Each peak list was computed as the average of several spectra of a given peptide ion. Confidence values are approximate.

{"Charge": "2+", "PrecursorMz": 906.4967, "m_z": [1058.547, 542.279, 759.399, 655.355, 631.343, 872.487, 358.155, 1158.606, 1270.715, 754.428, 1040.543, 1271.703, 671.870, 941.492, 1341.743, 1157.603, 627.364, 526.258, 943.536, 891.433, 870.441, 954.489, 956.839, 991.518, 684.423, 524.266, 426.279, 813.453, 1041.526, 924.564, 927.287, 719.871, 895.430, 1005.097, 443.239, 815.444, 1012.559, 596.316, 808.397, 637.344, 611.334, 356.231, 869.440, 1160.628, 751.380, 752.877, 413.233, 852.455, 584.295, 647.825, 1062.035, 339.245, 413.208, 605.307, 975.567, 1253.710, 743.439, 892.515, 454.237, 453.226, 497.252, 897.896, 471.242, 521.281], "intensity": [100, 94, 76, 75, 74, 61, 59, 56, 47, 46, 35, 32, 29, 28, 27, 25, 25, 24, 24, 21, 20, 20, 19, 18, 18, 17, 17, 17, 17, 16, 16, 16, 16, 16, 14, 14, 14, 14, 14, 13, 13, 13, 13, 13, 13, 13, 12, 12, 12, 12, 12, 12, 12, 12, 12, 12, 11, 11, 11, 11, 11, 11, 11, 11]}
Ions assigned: y5 = 631.34, y6 = 759.40, y7 = 872.49, y8 = 943.54, y9 = 1058.55, y10 = 1157.60, y11 = 1270.72, y12 = 1341.74, b3 = 358.16, b4 = 471.24, b5 = 542.28, b6 = 655.36, b7 = 754.43, b8 = 869.44, y9-H2O = 1040.54, y9-NH3 = 1041.53, y9-NH3++ = 521.28, y11-NH3 = 1253.71, b4-H2O = 453.23, b5-H2O = 524.27, b6-H2O = 637.34, a4 = 443.24, a6 = 627.36, int DLLA = 413.23, y11 isotope = 1271.70
Top candidate: EDLLALVDALQSQIQR - almost certain
PTMs: none; Explained intensity: 59%; Bond coverage: 9 of 15

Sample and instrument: The sample is from Zea mays. MS/MS fragmentation: CID.